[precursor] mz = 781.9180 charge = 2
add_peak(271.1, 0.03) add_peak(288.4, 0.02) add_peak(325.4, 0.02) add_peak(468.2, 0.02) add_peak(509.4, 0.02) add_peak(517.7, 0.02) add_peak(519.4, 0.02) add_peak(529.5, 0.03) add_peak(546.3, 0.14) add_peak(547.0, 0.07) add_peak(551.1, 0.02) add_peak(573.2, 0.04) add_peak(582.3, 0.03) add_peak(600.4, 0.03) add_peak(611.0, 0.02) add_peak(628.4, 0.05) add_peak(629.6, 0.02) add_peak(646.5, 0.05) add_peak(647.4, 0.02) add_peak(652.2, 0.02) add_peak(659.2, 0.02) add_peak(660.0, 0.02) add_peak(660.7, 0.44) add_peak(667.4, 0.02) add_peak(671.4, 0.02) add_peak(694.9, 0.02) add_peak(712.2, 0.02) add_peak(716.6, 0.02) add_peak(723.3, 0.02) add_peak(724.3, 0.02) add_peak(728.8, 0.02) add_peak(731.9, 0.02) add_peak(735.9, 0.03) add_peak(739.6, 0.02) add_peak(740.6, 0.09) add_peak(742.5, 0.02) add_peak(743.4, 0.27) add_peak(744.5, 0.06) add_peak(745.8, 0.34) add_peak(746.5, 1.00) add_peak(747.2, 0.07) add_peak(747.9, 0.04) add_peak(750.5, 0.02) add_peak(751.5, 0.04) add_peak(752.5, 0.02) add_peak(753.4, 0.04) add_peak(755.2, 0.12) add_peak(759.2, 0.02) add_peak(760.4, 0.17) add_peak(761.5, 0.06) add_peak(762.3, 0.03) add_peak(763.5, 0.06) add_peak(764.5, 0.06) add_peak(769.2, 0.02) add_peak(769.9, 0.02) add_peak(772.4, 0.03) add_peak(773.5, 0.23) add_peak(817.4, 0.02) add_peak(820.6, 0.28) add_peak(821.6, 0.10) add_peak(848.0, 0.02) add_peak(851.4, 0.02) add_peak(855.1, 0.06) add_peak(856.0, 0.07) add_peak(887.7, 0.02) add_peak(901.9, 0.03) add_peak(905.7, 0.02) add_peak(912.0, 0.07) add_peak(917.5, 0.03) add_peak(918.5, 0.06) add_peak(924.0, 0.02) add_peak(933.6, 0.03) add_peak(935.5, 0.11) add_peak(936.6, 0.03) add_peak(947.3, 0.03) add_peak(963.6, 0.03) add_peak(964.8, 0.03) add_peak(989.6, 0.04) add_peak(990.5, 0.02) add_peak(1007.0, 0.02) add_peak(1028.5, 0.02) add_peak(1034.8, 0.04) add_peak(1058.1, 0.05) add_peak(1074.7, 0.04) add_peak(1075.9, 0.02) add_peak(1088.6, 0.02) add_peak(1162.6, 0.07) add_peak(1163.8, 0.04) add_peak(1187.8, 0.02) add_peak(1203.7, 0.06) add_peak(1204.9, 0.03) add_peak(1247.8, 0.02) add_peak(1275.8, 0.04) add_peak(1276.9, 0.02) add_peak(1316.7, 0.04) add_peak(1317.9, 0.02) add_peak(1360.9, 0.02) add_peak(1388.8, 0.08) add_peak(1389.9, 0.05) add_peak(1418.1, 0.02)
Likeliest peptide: (cam)-ATIERDGYAQILR, 50%
Neutral mass: 1561.821 Da
Peak identities:
mz,ion
325.4,b3-H2O
529.5,y4
546.3,y9++
628.4,b5
629.6,b5 M+1
743.4,b6
744.5,b6 M+1
746.5,y6-NH3
763.5,y6
820.6,y7
821.6,y7 M+1
917.5,y8-H2O
918.5,y8-NH3
935.5,y8
936.6,y8 M+1
963.6,b8
1074.7,y9-NH3
1075.9,y9-NH3 M+1
1162.6,b10
1163.8,b10 M+1
1203.7,y10-NH3
1204.9,y10-NH3 M+1
1275.8,b11
1276.9,b11 M+1
1316.7,y11-NH3
1317.9,y11-NH3 M+1
1388.8,b12
1389.9,b12 M+1

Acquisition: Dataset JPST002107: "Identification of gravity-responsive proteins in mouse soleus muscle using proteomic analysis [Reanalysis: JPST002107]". Species sampled: Mus musculus. Recorded for this sample: strain: C57BL/6J; material: soleus muscle; treatment: hypergravity. Digestion of the proteins employed trypsin. Instrument = LTQ Orbitrap Elite. Fragment m/z values are accurate only to about 0.5.